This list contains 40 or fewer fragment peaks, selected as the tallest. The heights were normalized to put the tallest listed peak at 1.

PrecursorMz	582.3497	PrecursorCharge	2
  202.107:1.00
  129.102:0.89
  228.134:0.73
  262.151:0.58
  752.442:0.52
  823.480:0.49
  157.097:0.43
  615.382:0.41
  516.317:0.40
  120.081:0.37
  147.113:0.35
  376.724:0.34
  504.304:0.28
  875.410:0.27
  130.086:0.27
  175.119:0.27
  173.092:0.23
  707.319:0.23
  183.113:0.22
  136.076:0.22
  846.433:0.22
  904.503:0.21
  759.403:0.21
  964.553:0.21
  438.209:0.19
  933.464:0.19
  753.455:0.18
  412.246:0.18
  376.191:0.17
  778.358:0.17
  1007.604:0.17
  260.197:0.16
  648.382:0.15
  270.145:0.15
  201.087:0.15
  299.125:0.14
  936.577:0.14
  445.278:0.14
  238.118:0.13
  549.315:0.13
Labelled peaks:
147.113 → y_1 +K
260.197 → y_2 +I
445.278 → y_4 +GQ
516.317 → y_5 +A
615.382 → y_6 +V
752.442 → y_7 +H
376.724 → y_7²⁺
823.480 → y_8 +A
412.246 → y_8²⁺
1007.604 → y_10 +AL
504.304 → y_10²⁺
157.097 → b_2 +GV
228.134 → b_3 +A
549.315 → b_6 +LAH
648.382 → b_7 +V
904.503 → b_10 +AGQ
130.086 → y_1-NH3
129.102 → a_2
Best hit: GVALAHVAGQIK (99%)
PTMs: none; Molecular formula: C52H90N16O14; Error: +2.2 ppm; Backbone bonds with an ion: 9 of 11; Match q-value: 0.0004; Measured neutral mass: 1162.685 Da; Order not shown by the fragments: G1-V2, G9-Q10

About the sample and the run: Digestion enzyme: trypsin. These are HCD spectra acquired on Q Exactive HF.